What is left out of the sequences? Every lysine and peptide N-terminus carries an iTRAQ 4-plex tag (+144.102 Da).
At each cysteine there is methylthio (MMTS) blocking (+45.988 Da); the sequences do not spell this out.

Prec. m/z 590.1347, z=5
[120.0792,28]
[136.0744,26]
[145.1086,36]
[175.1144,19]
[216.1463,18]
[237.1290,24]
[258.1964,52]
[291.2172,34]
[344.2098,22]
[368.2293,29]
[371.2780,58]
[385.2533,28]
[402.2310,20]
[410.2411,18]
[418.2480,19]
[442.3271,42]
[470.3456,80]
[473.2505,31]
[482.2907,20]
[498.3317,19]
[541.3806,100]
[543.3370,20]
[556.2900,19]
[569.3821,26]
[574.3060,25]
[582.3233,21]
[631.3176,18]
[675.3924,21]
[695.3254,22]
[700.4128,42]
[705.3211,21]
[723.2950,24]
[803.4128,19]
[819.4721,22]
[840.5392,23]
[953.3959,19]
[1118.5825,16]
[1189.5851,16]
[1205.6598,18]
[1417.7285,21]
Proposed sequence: LIVAIADVATYVRPDSALDKEAATR - fairly high
Molecular formula: C125[13C]6H220N34[15N]2O40; Calculated monoisotopic mass: 2945.6430 Da; Precursor mass error: -2.0 ppm; Share of listed intensity explained: 44%; Bonds covered: 9 of 24; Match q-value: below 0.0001; Stretches of unproven order: I5-D7, V8-R13, P14-D15, S16-D19, K20-E21, A22-R25
Peak assignments: 541.3806 is b4 | 470.3456 is b3 | 371.2780 is b2 | 258.1964 is b1 | 145.1086 is whole tag | 473.2505 is y12^3 | 136.0744 is Y immonium | 840.5392 is b7 | 819.4721 is y6 | 1417.7285 is y12 | 418.2480 is y4 | 410.2411 is y6^2 | 1205.6598 is y10

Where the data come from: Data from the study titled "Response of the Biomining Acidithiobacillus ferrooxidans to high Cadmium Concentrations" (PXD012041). Species sampled: Acidithiobacillus ferrooxidans ATCC 53993. Conditions of this sample: strain: ATCC 53993; material: cells; itraq mix: control (114), adapted to 100 mM CdSO4 (115), 60 min shock in 75 mM CdSO4 (116). For digestion, trypsin was used. MS used: TripleTOF 5600.